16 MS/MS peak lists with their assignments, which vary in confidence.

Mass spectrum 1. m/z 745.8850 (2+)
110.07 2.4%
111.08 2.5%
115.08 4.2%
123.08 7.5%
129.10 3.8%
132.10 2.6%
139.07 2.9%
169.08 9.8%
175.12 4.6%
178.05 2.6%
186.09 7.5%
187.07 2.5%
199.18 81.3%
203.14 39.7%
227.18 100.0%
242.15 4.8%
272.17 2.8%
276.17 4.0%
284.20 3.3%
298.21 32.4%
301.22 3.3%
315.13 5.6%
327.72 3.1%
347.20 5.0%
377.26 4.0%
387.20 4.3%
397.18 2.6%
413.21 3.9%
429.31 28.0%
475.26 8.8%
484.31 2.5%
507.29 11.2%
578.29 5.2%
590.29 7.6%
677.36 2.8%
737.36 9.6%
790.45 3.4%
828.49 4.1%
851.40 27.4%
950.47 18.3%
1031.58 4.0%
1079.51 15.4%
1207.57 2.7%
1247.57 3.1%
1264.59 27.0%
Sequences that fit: {"LLGQEVNFN[Deamidated]QATR": "very strong, 98%"}
Monoisotopic mass: 1489.7525 Da; Share of listed intensity explained: 62%; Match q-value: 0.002
Peaks accounted for:
* 175.12 = y1
* 186.09 = int. GQ
* 199.18 = a2
* 227.18 = b2
* 276.17 = y2
* 284.20 = b3
* 315.13 = int. GQE
* 347.20 = y3
* 475.26 = y4
* 590.29 = y5
* 737.36 = y6
* 851.40 = y7
* 950.47 = y8
* 1079.51 = y9
* 1207.57 = y10
* 1247.57 = y11-NH3
* 1264.59 = y11

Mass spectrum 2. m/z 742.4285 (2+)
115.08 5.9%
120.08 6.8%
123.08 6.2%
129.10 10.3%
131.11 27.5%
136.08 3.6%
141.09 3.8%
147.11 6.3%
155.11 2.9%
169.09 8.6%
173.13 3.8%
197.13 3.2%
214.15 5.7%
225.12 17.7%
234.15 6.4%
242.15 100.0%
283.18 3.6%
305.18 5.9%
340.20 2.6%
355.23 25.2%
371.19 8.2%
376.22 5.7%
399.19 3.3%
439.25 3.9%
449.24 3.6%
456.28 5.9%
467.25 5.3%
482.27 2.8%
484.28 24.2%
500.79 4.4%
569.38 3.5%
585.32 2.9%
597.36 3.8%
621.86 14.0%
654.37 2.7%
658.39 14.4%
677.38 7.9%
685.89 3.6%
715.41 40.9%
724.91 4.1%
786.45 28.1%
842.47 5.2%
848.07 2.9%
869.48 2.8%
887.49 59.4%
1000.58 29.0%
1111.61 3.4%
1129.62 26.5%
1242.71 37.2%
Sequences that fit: {"LQLEITAGPK[Carbamidomethyl]AASK": "moderate, 75%"}
Peaks accounted for:
* 129.10 = y1-H2O
* 147.11 = y1
* 214.15 = a2
* 225.12 = b2-NH3
* 234.15 = y2
* 242.15 = b2
* 283.18 = int. PK[Carbamidomethyl]
* 305.18 = y3
* 340.20 = int. GPK[Carbamidomethyl]
* 355.23 = b3
* 371.19 = int. QLE
* 376.22 = y4
* 456.28 = a4
* 467.25 = b4-NH3
* 484.28 = b4
* 500.79 = y10^2+
* 597.36 = b5
* 621.86 = y12^2+
* 658.39 = y6
* 677.38 = y13-NH3^2+
* 685.89 = y13^2+
* 715.41 = y7
* 786.45 = y8
* 869.48 = y9-H2O
* 887.49 = y9
* 1000.58 = y10
* 1111.61 = y11-H2O
* 1129.62 = y11
* 1242.71 = y12

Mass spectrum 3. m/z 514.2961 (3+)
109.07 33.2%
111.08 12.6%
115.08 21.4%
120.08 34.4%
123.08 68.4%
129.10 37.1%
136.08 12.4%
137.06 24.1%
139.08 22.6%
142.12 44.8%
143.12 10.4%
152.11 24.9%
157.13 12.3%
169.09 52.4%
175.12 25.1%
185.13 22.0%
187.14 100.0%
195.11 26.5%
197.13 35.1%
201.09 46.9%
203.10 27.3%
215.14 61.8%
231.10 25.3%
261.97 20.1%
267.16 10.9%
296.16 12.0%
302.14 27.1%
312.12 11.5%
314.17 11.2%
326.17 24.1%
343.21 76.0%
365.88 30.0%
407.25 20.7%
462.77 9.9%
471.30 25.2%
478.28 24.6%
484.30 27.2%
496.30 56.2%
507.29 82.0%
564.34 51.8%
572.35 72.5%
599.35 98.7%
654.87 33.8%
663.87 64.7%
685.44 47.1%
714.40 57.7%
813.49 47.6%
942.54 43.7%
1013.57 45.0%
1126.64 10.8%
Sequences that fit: {"LTQ[Deamidated]ALAEQLTKPAR": "very strong, 98%"}
Monoisotopic mass: 1539.8621 Da; Share of listed intensity explained: 63%; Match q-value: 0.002
Peaks accounted for:
* 157.13 = int. AL-CO
* 175.12 = y1
* 185.13 = int. AL
* 187.14 = a2
* 197.13 = b2-H2O
* 201.09 = int. Q[Deamidated]A
* 203.10 = int. TQ[Deamidated]-CO
* 215.14 = b2
* 231.10 = int. TQ[Deamidated]
* 302.14 = int. TQ[Deamidated]A
* 314.17 = int. Q[Deamidated]AL
* 326.17 = b3-H2O
* 343.21 = y3
* 407.25 = y7^2+
* 462.77 = y8-H2O^2+
* 471.30 = y4
* 507.29 = y9^2+
* 572.35 = y5
* 599.35 = b6
* 654.87 = y12-H2O^2+
* 663.87 = y12^2+
* 685.44 = y6
* 714.40 = y13^2+
* 813.49 = y7
* 942.54 = y8
* 1013.57 = y9

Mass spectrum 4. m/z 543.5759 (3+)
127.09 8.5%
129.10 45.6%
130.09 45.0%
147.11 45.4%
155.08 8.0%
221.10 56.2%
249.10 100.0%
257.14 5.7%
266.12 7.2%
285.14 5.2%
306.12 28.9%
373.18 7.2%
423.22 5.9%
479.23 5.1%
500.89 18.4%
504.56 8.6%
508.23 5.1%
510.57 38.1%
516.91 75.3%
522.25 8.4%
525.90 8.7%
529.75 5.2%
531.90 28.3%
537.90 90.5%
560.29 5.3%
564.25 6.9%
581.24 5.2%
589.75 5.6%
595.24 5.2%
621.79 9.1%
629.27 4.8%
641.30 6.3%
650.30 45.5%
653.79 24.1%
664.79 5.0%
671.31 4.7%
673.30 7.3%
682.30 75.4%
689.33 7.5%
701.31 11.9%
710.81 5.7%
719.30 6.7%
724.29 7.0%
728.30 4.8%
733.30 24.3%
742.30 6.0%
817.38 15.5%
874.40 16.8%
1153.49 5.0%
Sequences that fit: {"QHGPSTM[Oxidation]E[Carbamidomethyl]QHFEK": "very weak, 30%", "QHGPSTM[Oxidation]EQH[Carbamidomethyl]FEK": "very weak, 20%"}
Peaks accounted for for the first candidate:
* 127.09 = int. GP-CO
* 129.10 = y1-H2O
* 130.09 = y1-NH3
* 147.11 = y1
* 155.08 = int. GP
* 249.10 = b2-NH3
* 257.14 = int. HF-CO
* 266.12 = b2
* 285.14 = int. HF
* 306.12 = b3-NH3
* 423.22 = y3
* 500.89 = y12^3+
* 522.25 = precursor-CH4SO^3+
* 537.90 = precursor-NH3^3+
* 560.29 = y4
* 595.24 = b10-NH3^2+
* 621.79 = y10-CH4SO^2+
* 650.30 = y11-CH4SO^2+
* 653.79 = y10^2+
* 671.31 = y5-NH3
* 673.30 = y11-H2O^2+
* 682.30 = y11^2+
* 733.30 = b12-NH3^2+
* 742.30 = y12-NH3^2+
* 874.40 = y6

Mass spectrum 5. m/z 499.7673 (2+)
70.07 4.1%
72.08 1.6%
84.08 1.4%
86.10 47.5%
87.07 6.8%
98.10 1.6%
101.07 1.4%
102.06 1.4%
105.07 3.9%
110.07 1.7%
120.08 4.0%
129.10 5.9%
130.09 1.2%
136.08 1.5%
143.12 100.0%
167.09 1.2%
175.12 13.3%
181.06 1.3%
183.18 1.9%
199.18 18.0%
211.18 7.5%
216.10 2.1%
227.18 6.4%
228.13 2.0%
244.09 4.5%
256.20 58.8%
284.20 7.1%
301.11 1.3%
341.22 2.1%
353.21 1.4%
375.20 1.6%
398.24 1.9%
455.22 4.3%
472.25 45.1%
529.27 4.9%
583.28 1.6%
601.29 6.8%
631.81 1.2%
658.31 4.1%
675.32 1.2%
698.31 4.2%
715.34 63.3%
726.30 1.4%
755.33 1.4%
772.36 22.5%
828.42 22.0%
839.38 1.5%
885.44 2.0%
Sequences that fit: {"[Carbamidomethyl]-LLNEPAER": "moderate, 75%"}
Peaks accounted for:
* 70.07 = P immonium
* 86.10 = L/I immonium
* 102.06 = E immonium
* 143.12 = a1
* 175.12 = y1
* 216.10 = int. NE-CO
* 228.13 = int. LN
* 244.09 = int. NE
* 256.20 = a2
* 284.20 = b2
* 375.20 = y3
* 398.24 = b3
* 455.22 = y4-NH3
* 472.25 = y4
* 583.28 = y5-H2O
* 601.29 = y5
* 698.31 = y6-NH3
* 715.34 = y6
* 828.42 = y7

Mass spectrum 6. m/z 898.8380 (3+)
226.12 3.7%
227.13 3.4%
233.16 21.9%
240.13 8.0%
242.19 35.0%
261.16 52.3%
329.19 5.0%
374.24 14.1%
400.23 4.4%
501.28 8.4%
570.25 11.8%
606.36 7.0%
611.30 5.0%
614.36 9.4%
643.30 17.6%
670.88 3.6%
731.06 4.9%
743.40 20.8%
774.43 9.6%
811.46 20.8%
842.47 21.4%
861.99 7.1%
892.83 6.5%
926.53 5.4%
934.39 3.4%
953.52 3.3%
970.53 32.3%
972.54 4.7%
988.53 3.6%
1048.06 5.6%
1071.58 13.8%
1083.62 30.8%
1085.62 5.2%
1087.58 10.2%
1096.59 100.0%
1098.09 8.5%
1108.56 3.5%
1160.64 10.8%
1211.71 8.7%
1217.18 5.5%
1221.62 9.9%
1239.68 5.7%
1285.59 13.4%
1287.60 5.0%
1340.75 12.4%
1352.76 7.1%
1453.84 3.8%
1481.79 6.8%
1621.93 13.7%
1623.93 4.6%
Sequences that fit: {"FLLKPTQNEPAIEKLQVEITAGPR picked at isotope +2": "strong, 85%", "FLLKPTQN[Deamidated]EPAIEKLQVEITAGPR picked at isotope +1": "very weak, 10%"}
Monoisotopic mass: 2691.4960 Da; Share of listed intensity explained: 62%; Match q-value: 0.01
Peaks accounted for for the first candidate:
* 226.12 = int. AGP
* 233.16 = a2
* 242.19 = int. LK
* 261.16 = b2
* 329.19 = y3
* 374.24 = b3
* 400.23 = y4
* 501.28 = y5
* 570.25 = int. PTQNE
* 606.36 = y11^2+
* 614.36 = y6
* 670.88 = y12^2+
* 743.40 = y7
* 811.46 = y15^2+
* 842.47 = y8
* 861.99 = b15^2+
* 970.53 = y9
* 988.53 = y18-NH3^2+
* 1071.58 = b9
* 1083.62 = y10
* 1087.58 = y20-NH3^2+
* 1211.71 = y11
* 1239.68 = b11
* 1340.75 = y12
* 1352.76 = b12
* 1453.84 = y13
* 1481.79 = b13
* 1621.93 = y15

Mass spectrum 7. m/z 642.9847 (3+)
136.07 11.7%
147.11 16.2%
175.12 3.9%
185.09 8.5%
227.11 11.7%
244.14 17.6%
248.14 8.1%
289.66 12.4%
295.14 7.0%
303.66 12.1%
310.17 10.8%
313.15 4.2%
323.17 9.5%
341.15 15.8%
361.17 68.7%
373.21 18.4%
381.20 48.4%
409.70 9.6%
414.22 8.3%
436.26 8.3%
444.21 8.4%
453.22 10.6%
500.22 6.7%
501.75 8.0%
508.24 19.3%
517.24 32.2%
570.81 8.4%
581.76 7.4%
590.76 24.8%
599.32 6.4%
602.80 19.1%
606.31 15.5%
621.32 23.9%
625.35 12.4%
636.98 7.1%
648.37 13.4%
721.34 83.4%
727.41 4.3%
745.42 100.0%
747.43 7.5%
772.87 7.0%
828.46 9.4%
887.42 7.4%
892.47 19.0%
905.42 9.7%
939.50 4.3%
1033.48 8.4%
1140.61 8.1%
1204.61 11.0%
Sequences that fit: {"SRHPQDPSQM[Oxidation]PPQLYK picked at isotope +2": "very strong, 99%"}
Monoisotopic mass: 1923.9261 Da; Share of listed intensity explained: 87%; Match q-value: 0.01
Peaks accounted for:
* 136.07 = Y immonium
* 147.11 = y1
* 185.09 = int. PS
* 227.11 = b2-NH3
* 244.14 = b2
* 295.14 = int. PSQ-H2O
* 303.66 = b5^2+
* 310.17 = y2
* 313.15 = int. PSQ
* 323.17 = int. PPQ
* 341.15 = int. PQD
* 361.17 = b6^2+
* 373.21 = y6^2+
* 381.20 = b3
* 409.70 = b7^2+
* 436.26 = int. PPQL
* 444.21 = b8-H2O^2+
* 453.22 = b8^2+
* 508.24 = b9-H2O^2+
* 517.24 = b9^2+
* 570.81 = y10-CH4SO^2+
* 581.76 = b10-H2O^2+
* 590.76 = b10^2+
* 599.32 = int. PPQLY
* 602.80 = y10^2+
* 606.31 = b5
* 648.37 = y5
* 721.34 = b6
* 745.42 = y6
* 772.87 = y13^2+
* 828.46 = y7-CH4SO
* 887.42 = b8-H2O
* 892.47 = y7
* 905.42 = b8
* 1033.48 = b9
* 1140.61 = y10-CH4SO
* 1204.61 = y10

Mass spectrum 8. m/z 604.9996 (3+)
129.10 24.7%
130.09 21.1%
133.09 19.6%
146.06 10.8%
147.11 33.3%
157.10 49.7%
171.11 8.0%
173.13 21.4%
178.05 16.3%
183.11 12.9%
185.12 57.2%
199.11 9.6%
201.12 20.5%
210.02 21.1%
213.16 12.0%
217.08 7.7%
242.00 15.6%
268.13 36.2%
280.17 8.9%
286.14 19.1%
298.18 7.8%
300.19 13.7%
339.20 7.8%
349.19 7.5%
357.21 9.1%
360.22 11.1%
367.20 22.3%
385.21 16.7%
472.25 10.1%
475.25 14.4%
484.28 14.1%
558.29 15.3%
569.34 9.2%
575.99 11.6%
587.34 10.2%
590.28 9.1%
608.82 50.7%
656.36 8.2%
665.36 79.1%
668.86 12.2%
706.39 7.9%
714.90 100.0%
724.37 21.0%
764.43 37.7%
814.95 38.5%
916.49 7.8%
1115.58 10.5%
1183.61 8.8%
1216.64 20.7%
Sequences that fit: {"SPTVVITAQAVRN[Deamidated]DNVK": "strong, 95%"}
Monoisotopic mass: 1811.9741 Da; Share of listed intensity explained: 77%; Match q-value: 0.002
Peaks accounted for:
* 129.10 = y1-H2O
* 130.09 = y1-NH3
* 147.11 = y1
* 157.10 = a2
* 171.11 = int. AV
* 173.13 = int. TV-CO
* 183.11 = int. TV-H2O
* 199.11 = int. PT
* 201.12 = int. TV
* 213.16 = int. VI
* 268.13 = b3-H2O
* 280.17 = int. PTV-H2O
* 286.14 = b3
* 298.18 = int. PTV
* 300.19 = int. TVV
* 357.21 = a4
* 360.22 = y3
* 367.20 = b4-H2O
* 385.21 = b4
* 475.25 = y4
* 484.28 = b5
* 558.29 = y10^2+
* 575.99 = y16^3+
* 590.28 = y5
* 608.82 = y11^2+
* 656.36 = y12-H2O^2+
* 665.36 = y12^2+
* 706.39 = y13-NH3^2+
* 714.90 = y13^2+
* 764.43 = y14^2+
* 814.95 = y15^2+
* 916.49 = y8
* 1115.58 = y10
* 1216.64 = y11

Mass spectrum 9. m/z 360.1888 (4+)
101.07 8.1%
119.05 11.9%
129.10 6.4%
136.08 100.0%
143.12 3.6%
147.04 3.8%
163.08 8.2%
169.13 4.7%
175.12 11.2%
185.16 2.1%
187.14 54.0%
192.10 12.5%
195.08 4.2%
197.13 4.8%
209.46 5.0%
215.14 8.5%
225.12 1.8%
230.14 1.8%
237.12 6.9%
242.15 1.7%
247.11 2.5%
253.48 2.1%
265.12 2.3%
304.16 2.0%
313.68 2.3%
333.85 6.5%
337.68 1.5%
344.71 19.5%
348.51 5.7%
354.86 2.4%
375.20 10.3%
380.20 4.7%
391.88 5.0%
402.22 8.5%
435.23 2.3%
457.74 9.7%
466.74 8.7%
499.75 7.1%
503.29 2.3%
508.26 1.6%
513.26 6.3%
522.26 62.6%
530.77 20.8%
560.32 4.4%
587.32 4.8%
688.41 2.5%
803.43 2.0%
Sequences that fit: {"YTIQEDKK[Carbamidomethyl]AER": "weak, 40%", "YTIQEDK[Carbamidomethyl]KAER": "very weak, 30%"}
Peaks accounted for for the first candidate:
* 101.07 = Q immonium
* 136.08 = Y immonium
* 175.12 = y1
* 187.14 = int. TI-CO
* 197.13 = int. TI-H2O
* 215.14 = int. TI
* 230.14 = y5^3+
* 237.12 = a2
* 242.15 = int. IQ
* 247.11 = b2-H2O
* 265.12 = b2
* 304.16 = y2
* 344.71 = y5^2+
* 375.20 = y3
* 391.88 = y9^3+
* 402.22 = y6^2+
* 457.74 = y7-H2O^2+
* 466.74 = y7^2+
* 522.26 = y8-NH3^2+
* 530.77 = y8^2+
* 560.32 = y4
* 587.32 = y9^2+
* 688.41 = y5
* 803.43 = y6

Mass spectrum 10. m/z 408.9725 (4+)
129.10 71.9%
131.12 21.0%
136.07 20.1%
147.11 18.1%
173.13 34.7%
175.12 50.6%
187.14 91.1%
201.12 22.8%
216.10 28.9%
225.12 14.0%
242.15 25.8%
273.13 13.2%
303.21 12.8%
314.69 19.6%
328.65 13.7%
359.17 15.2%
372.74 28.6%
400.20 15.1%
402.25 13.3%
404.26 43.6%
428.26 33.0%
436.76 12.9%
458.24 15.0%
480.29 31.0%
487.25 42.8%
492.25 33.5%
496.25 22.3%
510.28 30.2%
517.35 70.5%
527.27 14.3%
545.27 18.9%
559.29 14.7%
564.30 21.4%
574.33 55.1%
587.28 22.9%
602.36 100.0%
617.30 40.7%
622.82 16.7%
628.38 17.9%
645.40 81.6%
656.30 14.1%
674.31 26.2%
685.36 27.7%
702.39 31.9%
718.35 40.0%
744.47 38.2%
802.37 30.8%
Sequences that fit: {"SN[Deamidated]RVSESQVQLTKR": "strong, 95%"}
Monoisotopic mass: 1631.8591 Da; Share of listed intensity explained: 39%; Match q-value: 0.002
Peaks accounted for:
* 175.12 = y1
* 273.13 = b5^2+
* 303.21 = y2
* 314.69 = y5-NH3^2+
* 328.65 = b6-H2O^2+
* 359.17 = b3
* 372.74 = y6^2+
* 404.26 = y3
* 428.26 = y7-NH3^2+
* 436.76 = y7^2+
* 458.24 = b4
* 480.29 = y8^2+
* 517.35 = y4
* 527.27 = b5-H2O
* 545.27 = b5
* 628.38 = y5-NH3
* 645.40 = y5
* 656.30 = b6-H2O
* 674.31 = b6
* 744.47 = y6

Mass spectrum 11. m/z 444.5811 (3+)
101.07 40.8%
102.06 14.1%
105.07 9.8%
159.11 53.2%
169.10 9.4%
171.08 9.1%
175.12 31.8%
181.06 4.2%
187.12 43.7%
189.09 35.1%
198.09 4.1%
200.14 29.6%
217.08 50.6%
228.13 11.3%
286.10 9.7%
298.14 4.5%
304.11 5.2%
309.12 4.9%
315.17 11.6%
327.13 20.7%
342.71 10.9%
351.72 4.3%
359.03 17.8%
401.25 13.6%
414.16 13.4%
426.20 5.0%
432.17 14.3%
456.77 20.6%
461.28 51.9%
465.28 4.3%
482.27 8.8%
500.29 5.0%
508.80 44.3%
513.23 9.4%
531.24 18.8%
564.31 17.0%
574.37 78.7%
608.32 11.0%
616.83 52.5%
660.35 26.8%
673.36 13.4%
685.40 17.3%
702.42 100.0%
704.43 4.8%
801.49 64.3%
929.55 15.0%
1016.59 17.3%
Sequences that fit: {"VSESQVQLTK[Carbamidomethyl]R": "moderate, 75%"}
Peaks accounted for:
* 101.07 = Q immonium
* 102.06 = E immonium
* 159.11 = a2
* 169.10 = b2-H2O
* 175.12 = y1
* 189.09 = int. SE-CO
* 200.14 = int. QV-CO
* 217.08 = int. SE
* 228.13 = int. QV
* 286.10 = int. SES-H2O
* 298.14 = b3-H2O
* 304.11 = int. SES
* 315.17 = int. SQV
* 342.71 = y5-H2O^2+
* 351.72 = y5^2+
* 401.25 = y6^2+
* 432.17 = int. SESQ
* 456.77 = y7-NH3^2+
* 461.28 = y3
* 465.28 = y7^2+
* 500.29 = y8-NH3^2+
* 508.80 = y8^2+
* 513.23 = b5-H2O
* 531.24 = b5
* 564.31 = y9-H2O^2+
* 574.37 = y4
* 608.32 = y10-NH3^2+
* 616.83 = y10^2+
* 685.40 = y5-NH3
* 702.42 = y5
* 801.49 = y6
* 929.55 = y7
* 1016.59 = y8

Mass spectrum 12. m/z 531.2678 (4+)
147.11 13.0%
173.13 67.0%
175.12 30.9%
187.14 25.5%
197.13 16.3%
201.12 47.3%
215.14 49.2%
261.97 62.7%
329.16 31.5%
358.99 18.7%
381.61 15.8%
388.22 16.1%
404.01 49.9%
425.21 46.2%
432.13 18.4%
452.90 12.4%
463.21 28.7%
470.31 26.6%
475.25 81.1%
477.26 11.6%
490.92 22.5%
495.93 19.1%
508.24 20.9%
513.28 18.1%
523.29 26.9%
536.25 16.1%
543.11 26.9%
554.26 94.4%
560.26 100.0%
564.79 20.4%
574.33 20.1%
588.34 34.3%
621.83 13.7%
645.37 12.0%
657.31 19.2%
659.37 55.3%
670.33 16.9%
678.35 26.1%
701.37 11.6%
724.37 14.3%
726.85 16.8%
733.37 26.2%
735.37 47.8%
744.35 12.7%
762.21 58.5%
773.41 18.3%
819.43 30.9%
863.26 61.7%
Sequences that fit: {"NKNAQH[Carbamidomethyl]QHILNNVESYR": "very weak, 10%", "NKNAQHQH[Carbamidomethyl]ILNNVESYR": "very weak, 10%", "NK[Carbamidomethyl]NAQHQHILNNVESYR": "very weak, 10%"}
Peaks accounted for for the first candidate:
* 175.12 = y1
* 425.21 = y3
* 508.24 = b8^2+
* 536.25 = y4-H2O
* 554.26 = y4
* 564.79 = b9^2+
* 678.35 = b11^2+
* 726.85 = b12-NH3^2+
* 735.37 = b12^2+

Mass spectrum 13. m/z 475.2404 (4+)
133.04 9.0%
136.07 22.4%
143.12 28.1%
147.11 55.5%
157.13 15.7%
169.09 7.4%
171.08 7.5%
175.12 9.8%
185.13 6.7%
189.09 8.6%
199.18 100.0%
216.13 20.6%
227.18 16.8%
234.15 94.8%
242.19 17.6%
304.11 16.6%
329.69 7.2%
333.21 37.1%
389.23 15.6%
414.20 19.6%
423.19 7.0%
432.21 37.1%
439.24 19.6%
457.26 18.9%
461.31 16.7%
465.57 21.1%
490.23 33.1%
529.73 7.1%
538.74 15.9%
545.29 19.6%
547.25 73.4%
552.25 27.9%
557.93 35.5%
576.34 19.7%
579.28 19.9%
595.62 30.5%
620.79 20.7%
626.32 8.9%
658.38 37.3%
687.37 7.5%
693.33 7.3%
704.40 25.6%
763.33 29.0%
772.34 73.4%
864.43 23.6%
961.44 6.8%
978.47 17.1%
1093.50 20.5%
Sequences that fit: {"IIKSTDFN[Deamidated]NC[Carbamidomethyl]QDKVSK": "moderate, 70%", "IIKSTDFNN[Deamidated]C[Carbamidomethyl]QDKVSK": "very weak, 25%"}
Peaks accounted for for the first candidate:
* 133.04 = C(cam) immonium
* 147.11 = y1
* 171.08 = int. ST-H2O
* 189.09 = int. ST
* 216.13 = y2-H2O
* 227.18 = b2
* 234.15 = y2
* 242.19 = int. IK
* 304.11 = int. STD
* 329.69 = b6^2+
* 333.21 = y3
* 414.20 = y10^3+
* 432.21 = int. KSTD
* 461.31 = y4
* 538.74 = y9-NH3^2+
* 547.25 = y9^2+
* 557.93 = y14^3+
* 576.34 = y5
* 595.62 = y15^3+
* 620.79 = y10^2+
* 658.38 = b6
* 687.37 = y6-NH3
* 704.40 = y6
* 763.33 = y13-H2O^2+
* 772.34 = y13^2+
* 864.43 = y7
* 961.44 = y8-NH3
* 978.47 = y8
* 1093.50 = y9

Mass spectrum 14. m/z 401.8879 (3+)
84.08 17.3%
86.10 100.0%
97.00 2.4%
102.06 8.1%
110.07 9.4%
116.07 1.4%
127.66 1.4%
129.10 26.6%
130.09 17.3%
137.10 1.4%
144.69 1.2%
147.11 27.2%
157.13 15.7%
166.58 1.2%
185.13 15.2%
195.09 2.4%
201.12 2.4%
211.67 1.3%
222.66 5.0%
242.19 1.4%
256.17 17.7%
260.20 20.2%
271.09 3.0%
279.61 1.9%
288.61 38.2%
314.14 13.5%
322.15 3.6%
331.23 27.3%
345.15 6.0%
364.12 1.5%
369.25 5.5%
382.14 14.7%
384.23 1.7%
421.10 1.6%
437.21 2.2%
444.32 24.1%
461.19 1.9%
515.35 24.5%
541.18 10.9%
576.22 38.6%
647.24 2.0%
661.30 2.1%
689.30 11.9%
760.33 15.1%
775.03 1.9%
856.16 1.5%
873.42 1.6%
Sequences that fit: {"GHHEDIALALK": "moderate, 75%"}
Peaks accounted for:
* 86.10 = L/I immonium
* 102.06 = E immonium
* 110.07 = H immonium
* 129.10 = y1-H2O
* 130.09 = y1-NH3
* 147.11 = y1
* 157.13 = int. IA-CO
* 166.58 = b3^2+
* 185.13 = int. IA
* 195.09 = b2
* 222.66 = y4^2+
* 242.19 = y2-H2O
* 256.17 = int. ALA
* 260.20 = y2
* 279.61 = b5-H2O^2+
* 288.61 = b5^2+
* 314.14 = b3-H2O
* 331.23 = y3
* 345.15 = b6^2+
* 369.25 = int. IALA
* 382.14 = int. HED
* 437.21 = b8^2+
* 444.32 = y4
* 461.19 = b4
* 515.35 = y5
* 576.22 = b5
* 661.30 = a6
* 689.30 = b6
* 760.33 = b7
* 873.42 = b8

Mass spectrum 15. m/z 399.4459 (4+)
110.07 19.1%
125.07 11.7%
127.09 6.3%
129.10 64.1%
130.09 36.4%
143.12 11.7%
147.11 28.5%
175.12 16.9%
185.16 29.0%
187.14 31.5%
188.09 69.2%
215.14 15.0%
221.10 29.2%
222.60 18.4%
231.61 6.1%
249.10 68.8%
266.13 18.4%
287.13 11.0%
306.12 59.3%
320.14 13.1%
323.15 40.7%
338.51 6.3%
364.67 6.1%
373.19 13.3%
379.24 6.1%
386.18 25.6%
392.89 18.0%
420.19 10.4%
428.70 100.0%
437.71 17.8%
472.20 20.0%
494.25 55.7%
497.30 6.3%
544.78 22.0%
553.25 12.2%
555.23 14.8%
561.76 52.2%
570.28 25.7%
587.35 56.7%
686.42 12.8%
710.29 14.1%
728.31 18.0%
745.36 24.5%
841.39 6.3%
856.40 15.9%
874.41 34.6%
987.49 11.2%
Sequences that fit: {"QHGPSTLEQH[Carbamidomethyl]FEK": "weak, 60%", "QHGPSTLEQHFE[Carbamidomethyl]K": "very weak, 15%"}
Peaks accounted for for the first candidate:
* 110.07 = H immonium
* 129.10 = y1-H2O
* 130.09 = y1-NH3
* 147.11 = y1
* 187.14 = int. TL-CO
* 215.14 = int. TL
* 249.10 = b2-NH3
* 266.13 = b2
* 306.12 = b3-NH3
* 323.15 = b3
* 364.67 = y5-NH3^2+
* 373.19 = y5^2+
* 428.70 = y6-H2O^2+
* 437.71 = y6^2+
* 494.25 = y7^2+
* 544.78 = y8^2+
* 745.36 = y5
* 856.40 = y6-H2O
* 874.41 = y6
* 987.49 = y7

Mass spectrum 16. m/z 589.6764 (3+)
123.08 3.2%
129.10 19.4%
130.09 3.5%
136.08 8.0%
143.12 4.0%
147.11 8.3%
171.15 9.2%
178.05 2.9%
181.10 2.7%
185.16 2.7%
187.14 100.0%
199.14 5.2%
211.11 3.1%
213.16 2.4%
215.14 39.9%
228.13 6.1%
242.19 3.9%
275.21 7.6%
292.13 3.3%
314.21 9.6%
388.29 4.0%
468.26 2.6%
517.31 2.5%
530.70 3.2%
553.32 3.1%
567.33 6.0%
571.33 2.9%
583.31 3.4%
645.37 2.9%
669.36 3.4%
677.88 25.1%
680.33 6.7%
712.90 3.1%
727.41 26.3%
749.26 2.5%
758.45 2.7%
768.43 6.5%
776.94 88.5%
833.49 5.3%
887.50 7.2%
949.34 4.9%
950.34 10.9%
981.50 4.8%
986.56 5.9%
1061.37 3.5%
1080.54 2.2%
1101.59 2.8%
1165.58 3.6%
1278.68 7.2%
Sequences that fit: {"TLVVPRN[Deamidated]NEQNILKK": "moderate, 75%", "TLVVPRNNEQN[Deamidated]ILKK": "very weak, 10%", "TLVVPRNN[Deamidated]EQNILKK": "very weak, 10%"}
Peaks accounted for for the first candidate:
* 129.10 = y1-H2O
* 130.09 = y1-NH3
* 147.11 = y1
* 171.15 = int. VV-CO
* 185.16 = int. LV-CO
* 187.14 = a2
* 199.14 = int. VV
* 213.16 = int. LV
* 215.14 = b2
* 228.13 = int. NI
* 242.19 = int. LK
* 275.21 = y2
* 314.21 = b3
* 388.29 = y3
* 468.26 = int. VPRN[Deamidated]
* 669.36 = y11-NH3^2+
* 677.88 = y11^2+
* 727.41 = y12^2+
* 768.43 = y13-NH3^2+
* 776.94 = y13^2+
* 833.49 = y14^2+
* 986.56 = y8
* 1101.59 = y9

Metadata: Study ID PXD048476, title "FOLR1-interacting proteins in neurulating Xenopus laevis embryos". Organism(s): Xenopus laevis. Proteolysis: trypsin. Tandem mass spectra were obtained on Q Exactive.